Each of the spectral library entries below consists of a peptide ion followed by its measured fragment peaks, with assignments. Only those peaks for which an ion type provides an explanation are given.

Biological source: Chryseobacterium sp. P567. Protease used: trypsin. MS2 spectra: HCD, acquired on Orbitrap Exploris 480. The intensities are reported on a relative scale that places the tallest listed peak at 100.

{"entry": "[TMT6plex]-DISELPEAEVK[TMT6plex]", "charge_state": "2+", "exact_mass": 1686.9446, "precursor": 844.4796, "ms2": [[199.108, 7, "internal PE-CO"], [227.102, 19, "internal PE"], [230.170, 53, "cleaved tag"], [298.139, 3, "internal PEA"], [345.197, 45, "b1"], [376.276, 46, "y1"], [427.182, 5, "internal PEAE"], [430.287, 12, "a2"], [458.282, 22, "b2"], [475.344, 27, "y2"], [526.252, 4, "internal PEAEV"], [545.313, 15, "b3"], [604.387, 13, "y3"], [646.362, 15, "a4"], [656.347, 7, "b4-H2O"], [674.356, 84, "b4"], [675.425, 16, "y4"], [759.446, 16, "a5"], [787.439, 69, "b5"], [804.465, 5, "y5"], [835.472, 13, "precursor-H2O^2"], [883.507, 3, "y6-H2O"], [884.496, 3, "b6"], [901.517, 100, "y6"], [1013.532, 12, "b7"], [1014.609, 18, "y7"], [1084.573, 6, "b8"], [1143.646, 6, "y8"], [1213.613, 15, "b9"], [1230.677, 18, "y9"], [1312.687, 7, "b10"], [1343.759, 9, "y10"]]}
Reliability: secure, 99%

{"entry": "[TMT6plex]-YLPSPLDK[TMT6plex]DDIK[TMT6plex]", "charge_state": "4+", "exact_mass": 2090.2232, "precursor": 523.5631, "ms2": [[157.097, 3, "internal PS-CO"], [167.082, 5, "internal PS-H2O"], [183.149, 15, "internal LP-CO"], [185.092, 2, "internal PS"], [211.144, 4, "internal LP"], [230.170, 30, "cleaved tag"], [326.171, 6, "internal PLD"], [365.239, 7, "a1"], [376.276, 31, "y1"], [393.234, 44, "b1"], [467.950, 7, "y8^3"], [473.292, 5, "internal DK[TMT6plex]"], [478.323, 11, "a2"], [489.360, 27, "y2"], [506.318, 100, "b2"], [538.840, 29, "y5^2"], [586.376, 2, "y3-H2O"], [587.346, 3, "y6-H2O^2"], [588.318, 8, "internal DK[TMT6plex]D"], [596.353, 57, "y6^2"], [603.371, 4, "b3"], [604.386, 14, "y3"], [643.891, 2, "y7-H2O^2"], [652.895, 38, "y7^2"], [662.408, 10, "a4"], [672.392, 26, "b4-H2O"], [690.403, 44, "b4"], [701.421, 47, "y8^2"], [703.346, 9, "internal DK[TMT6plex]DD"], [719.414, 8, "y4"], [744.938, 6, "y9^2"], [798.458, 2, "internal PLDK[TMT6plex]D"], [801.941, 2, "b10^2"], [913.482, 6, "internal PLDK[TMT6plex]DD"]]}
Reliability: secure, 99%